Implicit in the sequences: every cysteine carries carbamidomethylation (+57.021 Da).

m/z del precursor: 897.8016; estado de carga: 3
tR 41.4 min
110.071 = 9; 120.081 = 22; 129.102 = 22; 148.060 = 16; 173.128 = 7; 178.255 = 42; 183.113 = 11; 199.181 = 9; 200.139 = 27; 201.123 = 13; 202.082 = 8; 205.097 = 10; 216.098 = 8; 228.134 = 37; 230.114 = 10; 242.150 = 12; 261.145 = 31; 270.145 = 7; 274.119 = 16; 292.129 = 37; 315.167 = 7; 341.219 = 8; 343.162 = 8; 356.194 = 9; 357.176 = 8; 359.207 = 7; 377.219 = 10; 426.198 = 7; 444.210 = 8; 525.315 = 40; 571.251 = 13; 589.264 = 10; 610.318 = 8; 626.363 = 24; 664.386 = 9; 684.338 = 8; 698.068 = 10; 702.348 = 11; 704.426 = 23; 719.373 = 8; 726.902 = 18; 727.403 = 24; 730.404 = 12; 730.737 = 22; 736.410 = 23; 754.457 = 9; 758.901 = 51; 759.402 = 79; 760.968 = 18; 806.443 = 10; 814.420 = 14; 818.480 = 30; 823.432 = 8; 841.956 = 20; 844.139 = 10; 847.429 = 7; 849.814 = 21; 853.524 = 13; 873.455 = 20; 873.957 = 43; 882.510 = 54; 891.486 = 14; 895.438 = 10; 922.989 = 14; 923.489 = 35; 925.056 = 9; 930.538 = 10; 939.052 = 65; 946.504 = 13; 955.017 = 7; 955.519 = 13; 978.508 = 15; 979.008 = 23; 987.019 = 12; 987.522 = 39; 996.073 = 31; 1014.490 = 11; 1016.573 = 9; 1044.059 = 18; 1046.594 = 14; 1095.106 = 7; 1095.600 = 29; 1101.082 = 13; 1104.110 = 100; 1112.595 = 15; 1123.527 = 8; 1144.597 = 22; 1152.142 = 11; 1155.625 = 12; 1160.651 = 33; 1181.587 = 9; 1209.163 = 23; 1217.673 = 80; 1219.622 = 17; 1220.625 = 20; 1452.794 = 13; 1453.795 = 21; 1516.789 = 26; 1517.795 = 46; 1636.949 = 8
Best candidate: FGSLSNLQVTQPTVGM[+15.9949]NFKTPRGPV - 90%
Modifications: oxidation on M16
Chemical formula: C119H191N33O36S
Theoretical neutral mass: 2690.3850 Da
Share of listed intensity explained: 37%
Organism: Homo sapiens
Order not shown by the fragments: F1-G2, L4-L7, T10-Q11, P12-V14, G15-F18, P21-V25
Fragment assignments: 759.402 y14^2+i; 758.901 y14^2; 1517.795 y14+i; 525.315 y5; 292.129 b3; 1516.789 y14; 626.363 y6; 727.403 y14-CH4SO^2+i; 979.008 y18-NH3^2+i; 120.081 imm(F); 1144.597 y10-H2O; 1453.795 y14-CH4SO+i; 1220.625 y11+i; 873.455 y16^2; 726.902 y14-CH4SO^2; 1219.622 y11; 274.119 b3-H2O; 978.508 y18-NH3^2; 814.420 y15-NH3^2; 922.989 y17^2; 946.504 b9; 955.519 y18-CH4SO^2+i; 1452.794 y14-CH4SO; 1155.625 y11-CH4SO; 987.019 y18^2; 702.348 b7-NH3; 205.097 b2; 589.264 b6-NH3; 377.219 FKT internal; 754.457 y7; 356.194 NLQ internal; 719.373 b7; 610.318 y11^2; 341.219 LQV internal; 315.167 LSN internal; 955.017 y18-CH4SO^2; 847.429 b8; 359.207 FKT-H2O internal

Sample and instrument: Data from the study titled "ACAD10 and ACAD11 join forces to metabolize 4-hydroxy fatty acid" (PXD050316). Species: Homo sapiens. Sample details: material: cell lysate affinity pull-down; extract: anti-HA pull-down. enzyme=Glu-C. Mass spectrometer: Orbitrap Fusion Lumos. Fragmentation method: HCD.